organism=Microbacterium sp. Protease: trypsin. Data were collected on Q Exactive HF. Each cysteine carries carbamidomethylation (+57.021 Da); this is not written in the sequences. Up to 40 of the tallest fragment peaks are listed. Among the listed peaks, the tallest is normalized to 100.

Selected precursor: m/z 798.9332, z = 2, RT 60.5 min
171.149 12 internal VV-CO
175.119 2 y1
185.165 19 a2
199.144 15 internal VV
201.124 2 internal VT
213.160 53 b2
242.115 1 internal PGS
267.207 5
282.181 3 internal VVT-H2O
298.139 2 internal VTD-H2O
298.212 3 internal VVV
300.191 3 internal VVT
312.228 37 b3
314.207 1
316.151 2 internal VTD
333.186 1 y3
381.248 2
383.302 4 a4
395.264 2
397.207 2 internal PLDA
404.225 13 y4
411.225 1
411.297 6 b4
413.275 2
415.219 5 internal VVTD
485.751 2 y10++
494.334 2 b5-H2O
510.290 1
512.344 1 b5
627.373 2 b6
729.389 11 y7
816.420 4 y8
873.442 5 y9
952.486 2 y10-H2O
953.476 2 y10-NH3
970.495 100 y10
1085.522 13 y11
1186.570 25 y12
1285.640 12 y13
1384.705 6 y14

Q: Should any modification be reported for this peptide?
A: No, there is none to report.

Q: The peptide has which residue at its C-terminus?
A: It is arginine (R).

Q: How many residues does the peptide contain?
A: It contains 16 residues.

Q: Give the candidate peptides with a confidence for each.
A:
#1 IVVVTDPGSPLDASAR (very high)

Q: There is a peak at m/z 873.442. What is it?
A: That peak, m/z 873.442, is y9: the last 9 residues (GSPLDASAR), charge 1+.